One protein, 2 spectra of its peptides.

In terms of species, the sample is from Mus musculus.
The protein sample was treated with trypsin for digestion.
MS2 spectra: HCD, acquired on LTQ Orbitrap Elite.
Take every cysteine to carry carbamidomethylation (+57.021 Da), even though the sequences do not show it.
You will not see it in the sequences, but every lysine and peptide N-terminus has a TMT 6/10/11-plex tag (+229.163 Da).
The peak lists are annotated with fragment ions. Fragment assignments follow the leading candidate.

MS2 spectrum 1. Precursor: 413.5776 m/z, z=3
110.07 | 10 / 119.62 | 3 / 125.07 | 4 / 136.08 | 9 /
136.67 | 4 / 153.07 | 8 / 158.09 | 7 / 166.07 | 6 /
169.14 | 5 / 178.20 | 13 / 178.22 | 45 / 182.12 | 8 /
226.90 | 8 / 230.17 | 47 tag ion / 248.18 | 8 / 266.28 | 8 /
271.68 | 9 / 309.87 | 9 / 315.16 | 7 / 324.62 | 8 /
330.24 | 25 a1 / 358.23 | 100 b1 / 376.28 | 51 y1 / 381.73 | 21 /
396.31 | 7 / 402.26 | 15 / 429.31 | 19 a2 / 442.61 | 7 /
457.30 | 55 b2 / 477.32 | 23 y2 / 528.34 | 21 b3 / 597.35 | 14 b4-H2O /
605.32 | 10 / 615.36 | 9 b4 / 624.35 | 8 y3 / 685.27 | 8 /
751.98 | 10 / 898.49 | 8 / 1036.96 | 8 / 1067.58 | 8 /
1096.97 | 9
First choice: QVASM[Oxidation]TK, 99%

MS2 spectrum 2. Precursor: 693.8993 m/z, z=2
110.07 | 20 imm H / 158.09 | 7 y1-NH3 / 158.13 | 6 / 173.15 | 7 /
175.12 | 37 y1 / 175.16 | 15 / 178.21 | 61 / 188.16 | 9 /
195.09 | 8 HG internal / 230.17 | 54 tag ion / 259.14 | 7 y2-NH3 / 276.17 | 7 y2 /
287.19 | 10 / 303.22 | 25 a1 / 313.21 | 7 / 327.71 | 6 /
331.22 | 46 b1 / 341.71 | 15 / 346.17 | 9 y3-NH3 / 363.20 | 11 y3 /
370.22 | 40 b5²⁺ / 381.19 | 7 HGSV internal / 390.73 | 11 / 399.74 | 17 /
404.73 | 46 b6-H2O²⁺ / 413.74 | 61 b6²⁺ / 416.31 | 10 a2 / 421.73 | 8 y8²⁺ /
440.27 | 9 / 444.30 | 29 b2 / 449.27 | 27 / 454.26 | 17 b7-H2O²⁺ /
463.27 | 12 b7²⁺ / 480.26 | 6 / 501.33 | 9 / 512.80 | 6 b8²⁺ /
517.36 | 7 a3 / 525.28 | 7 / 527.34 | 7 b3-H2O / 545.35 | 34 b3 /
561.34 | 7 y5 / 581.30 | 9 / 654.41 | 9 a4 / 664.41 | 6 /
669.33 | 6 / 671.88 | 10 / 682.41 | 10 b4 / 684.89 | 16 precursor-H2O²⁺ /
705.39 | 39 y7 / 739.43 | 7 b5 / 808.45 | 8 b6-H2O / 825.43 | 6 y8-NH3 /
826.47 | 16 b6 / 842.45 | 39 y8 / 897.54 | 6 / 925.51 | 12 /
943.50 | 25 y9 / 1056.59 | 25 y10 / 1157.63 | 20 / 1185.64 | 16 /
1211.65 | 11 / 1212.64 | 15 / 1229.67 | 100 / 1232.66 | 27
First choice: TLTHGSVVSTR, 99%

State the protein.
Fatty acid-binding protein, heart (Fabp3, P11404).

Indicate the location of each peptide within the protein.
QVASMTK (32-38), TLTHGSVVSTR (117-127).

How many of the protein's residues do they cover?
The protein has 133 residues and they cover 18 of them (14%).